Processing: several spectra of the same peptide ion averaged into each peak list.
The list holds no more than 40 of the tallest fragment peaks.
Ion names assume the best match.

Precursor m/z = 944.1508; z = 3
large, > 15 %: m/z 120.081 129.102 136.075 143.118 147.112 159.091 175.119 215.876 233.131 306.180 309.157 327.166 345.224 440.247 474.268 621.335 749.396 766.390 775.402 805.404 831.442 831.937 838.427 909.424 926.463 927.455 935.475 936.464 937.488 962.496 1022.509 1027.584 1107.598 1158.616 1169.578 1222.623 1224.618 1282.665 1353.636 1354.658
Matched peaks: 120.081 F immonium, 175.119 y(1), 233.131 a(2), 309.157 PTQ-H2O internal, 327.166 PTQ internal, 345.224 y(3), 440.247 PTQL internal, 474.268 y(4), 621.335 y(5), 749.396 y(6), 766.390 b(16)-NH3 2+, 831.442 b(17) 2+, 831.937 b(17) 2+ 13C, 838.427 b(9), 909.424 y(7), 937.488 b(10), 1022.509 y(8), 1107.598 b(12), 1158.616 b(13)-CH4SO, 1169.578 y(9), 1222.623 b(13), 1282.665 y(10)
Peptide candidates:
- M(+15.99)IGAGAHLAVGIDPTQLFLC(+57.02)QFEAVR (confident)
PTMs: oxidation on M1 and carbamidomethylation on C20
Monoisotopic mass: 2829.4306 Da
Share of listed intensity explained: 68%
Bond coverage: 13 of 25
Order not shown by the fragments: M1-A9, G11-I12, P14-Q16, A24-V25

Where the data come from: Sample origin: Escherichia coli. Peptides were fragmented with HCD.